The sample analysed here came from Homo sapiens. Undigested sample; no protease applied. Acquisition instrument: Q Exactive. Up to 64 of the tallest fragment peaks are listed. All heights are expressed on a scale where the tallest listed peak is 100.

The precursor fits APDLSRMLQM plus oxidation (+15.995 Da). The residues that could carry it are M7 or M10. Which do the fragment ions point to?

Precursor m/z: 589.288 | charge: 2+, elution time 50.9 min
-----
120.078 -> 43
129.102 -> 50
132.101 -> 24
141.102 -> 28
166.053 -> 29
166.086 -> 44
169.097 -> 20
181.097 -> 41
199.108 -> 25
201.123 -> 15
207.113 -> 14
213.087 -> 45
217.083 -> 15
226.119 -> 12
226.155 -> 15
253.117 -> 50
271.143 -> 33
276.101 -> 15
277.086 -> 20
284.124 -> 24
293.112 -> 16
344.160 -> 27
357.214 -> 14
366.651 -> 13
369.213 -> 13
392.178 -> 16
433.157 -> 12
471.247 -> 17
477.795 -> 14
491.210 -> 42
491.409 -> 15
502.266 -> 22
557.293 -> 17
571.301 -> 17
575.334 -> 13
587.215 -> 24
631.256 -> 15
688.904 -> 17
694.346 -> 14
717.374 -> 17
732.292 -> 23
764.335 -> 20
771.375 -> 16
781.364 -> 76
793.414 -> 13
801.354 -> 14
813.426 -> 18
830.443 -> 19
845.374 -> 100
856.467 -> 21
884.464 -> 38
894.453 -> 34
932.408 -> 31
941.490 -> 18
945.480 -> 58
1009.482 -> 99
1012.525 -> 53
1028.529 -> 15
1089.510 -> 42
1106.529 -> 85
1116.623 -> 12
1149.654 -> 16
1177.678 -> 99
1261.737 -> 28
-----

A fit to y1+ at 166.053, b8+ at 884.464 and b9+ at 1012.525 is obtained with M10 and not with M7. Result: site M10, APDLSRMLQM(ox).

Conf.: confident, 99%
Fragment annotation: y1+ +M(ox) at 166.053, y5+ at 694.346, y6+ +S at 781.364, y7+ +L at 894.453, y8+ +D at 1009.482, y9+ +P at 1106.529, b2+ +AP at 169.097, b3+ +D at 284.124, b7+ at 771.375, b8+ +L at 884.464, b9+ +Q at 1012.525, y2-H2O+ at 276.101, y2-NH3+ at 277.086, y6-CH4SO+ at 717.374, y6-NH3+ at 764.335, y8-CH4SO+ at 945.480, y9-NH3+ at 1089.510, a2+ at 141.102, a8+ at 856.467, precursor-CH4SO++ at 557.293